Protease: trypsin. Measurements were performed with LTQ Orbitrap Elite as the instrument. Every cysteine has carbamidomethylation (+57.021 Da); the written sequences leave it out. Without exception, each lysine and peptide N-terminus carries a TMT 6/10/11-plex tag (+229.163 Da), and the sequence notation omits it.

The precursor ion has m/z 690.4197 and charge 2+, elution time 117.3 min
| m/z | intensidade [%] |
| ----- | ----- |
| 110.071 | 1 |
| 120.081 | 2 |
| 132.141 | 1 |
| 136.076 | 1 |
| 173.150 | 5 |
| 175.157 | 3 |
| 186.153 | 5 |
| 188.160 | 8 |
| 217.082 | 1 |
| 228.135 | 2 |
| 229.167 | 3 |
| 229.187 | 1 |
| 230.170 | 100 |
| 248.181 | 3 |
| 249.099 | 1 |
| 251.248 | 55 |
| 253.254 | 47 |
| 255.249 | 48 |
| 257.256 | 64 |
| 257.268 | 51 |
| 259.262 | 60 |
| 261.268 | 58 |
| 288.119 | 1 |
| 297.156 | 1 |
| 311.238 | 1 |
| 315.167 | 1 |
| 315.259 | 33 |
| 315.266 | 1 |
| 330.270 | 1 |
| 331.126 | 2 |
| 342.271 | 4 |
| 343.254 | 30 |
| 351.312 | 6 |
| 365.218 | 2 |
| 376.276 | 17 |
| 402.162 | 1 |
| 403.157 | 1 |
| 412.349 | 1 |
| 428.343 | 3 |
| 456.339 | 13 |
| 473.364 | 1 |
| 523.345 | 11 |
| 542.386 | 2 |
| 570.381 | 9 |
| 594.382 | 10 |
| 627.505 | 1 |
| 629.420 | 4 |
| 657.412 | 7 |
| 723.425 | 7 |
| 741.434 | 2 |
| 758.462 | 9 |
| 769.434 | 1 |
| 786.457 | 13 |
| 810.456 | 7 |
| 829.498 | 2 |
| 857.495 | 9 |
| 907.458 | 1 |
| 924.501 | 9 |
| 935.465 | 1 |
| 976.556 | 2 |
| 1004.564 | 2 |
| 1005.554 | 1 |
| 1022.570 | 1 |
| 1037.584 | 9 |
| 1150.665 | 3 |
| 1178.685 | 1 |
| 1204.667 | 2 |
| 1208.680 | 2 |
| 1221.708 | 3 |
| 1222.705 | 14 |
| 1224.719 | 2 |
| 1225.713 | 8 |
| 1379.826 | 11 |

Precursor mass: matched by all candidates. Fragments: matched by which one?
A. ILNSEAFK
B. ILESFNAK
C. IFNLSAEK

Best fit: A
How many b and y ions does each candidate match? 14 for A, 6 for B and 4 for C.

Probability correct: 99%
Identified fragments:
  376.276 y1
  523.345 y2
  594.382 y3
  723.425 y4
  810.456 y5
  924.501 y6
  1037.584 y7
  343.254 b1
  456.339 b2
  570.381 b3
  657.412 b4
  786.457 b5
  857.495 b6
  1004.564 b7
  769.434 b5-NH3
  315.259 a1
  428.343 a2
  542.386 a3
  629.420 a4
  758.462 a5
  829.498 a6
  1379.826 p
  288.119 int(SEA)
  297.156 int(LNS-H2O)
  315.167 int(LNS)
  331.126 int(NSE)
  402.162 int(NSEA)
  120.081 imm(F)
  230.170 tag ion